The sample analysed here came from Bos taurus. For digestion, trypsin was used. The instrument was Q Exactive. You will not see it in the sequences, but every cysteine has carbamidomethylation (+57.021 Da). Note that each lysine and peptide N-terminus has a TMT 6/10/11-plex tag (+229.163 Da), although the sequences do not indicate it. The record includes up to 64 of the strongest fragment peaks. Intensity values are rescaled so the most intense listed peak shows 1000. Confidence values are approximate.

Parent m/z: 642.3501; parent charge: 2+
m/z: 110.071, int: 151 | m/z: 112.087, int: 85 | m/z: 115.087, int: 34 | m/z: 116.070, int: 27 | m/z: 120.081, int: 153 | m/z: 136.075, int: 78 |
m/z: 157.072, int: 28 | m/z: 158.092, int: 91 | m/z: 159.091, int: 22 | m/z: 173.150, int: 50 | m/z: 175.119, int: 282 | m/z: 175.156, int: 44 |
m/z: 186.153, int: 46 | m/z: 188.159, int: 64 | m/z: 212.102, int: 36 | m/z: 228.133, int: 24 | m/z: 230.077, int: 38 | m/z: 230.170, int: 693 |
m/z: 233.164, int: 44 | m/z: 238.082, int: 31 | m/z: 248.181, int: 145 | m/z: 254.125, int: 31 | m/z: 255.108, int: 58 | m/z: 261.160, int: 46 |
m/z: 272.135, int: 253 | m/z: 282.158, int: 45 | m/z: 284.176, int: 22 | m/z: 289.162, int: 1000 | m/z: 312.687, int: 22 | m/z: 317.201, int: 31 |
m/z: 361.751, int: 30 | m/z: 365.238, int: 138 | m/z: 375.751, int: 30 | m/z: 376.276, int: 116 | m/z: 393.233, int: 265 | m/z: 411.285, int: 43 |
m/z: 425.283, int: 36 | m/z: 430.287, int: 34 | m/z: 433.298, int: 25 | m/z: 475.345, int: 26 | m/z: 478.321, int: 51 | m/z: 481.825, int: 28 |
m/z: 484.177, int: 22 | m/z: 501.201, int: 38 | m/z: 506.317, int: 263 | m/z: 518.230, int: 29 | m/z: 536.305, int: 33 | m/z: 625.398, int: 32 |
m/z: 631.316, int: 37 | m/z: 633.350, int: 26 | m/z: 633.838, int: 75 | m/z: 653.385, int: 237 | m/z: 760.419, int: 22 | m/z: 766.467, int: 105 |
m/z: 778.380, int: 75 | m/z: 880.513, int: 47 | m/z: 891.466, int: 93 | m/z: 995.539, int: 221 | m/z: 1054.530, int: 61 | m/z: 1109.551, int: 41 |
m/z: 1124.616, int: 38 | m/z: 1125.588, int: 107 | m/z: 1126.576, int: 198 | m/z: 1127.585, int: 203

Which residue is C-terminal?
R (arginine).

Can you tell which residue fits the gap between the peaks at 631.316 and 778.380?
The match is phenylalanine (F): gap 147.064, residue mass 147.068.

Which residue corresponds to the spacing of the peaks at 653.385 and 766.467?
The separation is 113.082, consistent with leucine or isoleucine (L/I) at residue mass 113.084.

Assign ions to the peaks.
y1 +R at 175.119; y2 +N at 289.162; y4 +ND at 518.230; y5 +L at 631.316; y6 +F at 778.380; y7 +L at 891.466; b1 +Y at 393.233; b2 +L at 506.317; b3 +F at 653.385; b4 +L at 766.467; b5 +N at 880.513; b6 +D at 995.539; y1-NH3 at 158.092; y2-NH3 at 272.135; y4-NH3 at 501.201; a1 at 365.238; a2 at 478.321; precursor-H2O(2+) at 633.350; precursor-NH3(2+) at 633.838; int LN at 228.133; int ND at 230.077; int LF-CO at 233.164; int LF at 261.160; immonium R-NH3 at 112.087; immonium F at 120.081; immonium Y at 136.075; intact tag at 230.170

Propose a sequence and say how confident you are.
YLFLNDNR
Probability: 99%

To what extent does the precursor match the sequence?
Against the calculated m/z of 642.3509, the error is -1.3 ppm.

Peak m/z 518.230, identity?
The ion y4 accounts for m/z 518.230: the last 4 residues (NDNR), charge 1+.

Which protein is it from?
Leucine rich alpha-2-glycoprotein 1 (LRG1, A0AAA9TBW3), residues 252 to 259.

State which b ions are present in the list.
b1, b2, b3, b4, b5 and b6.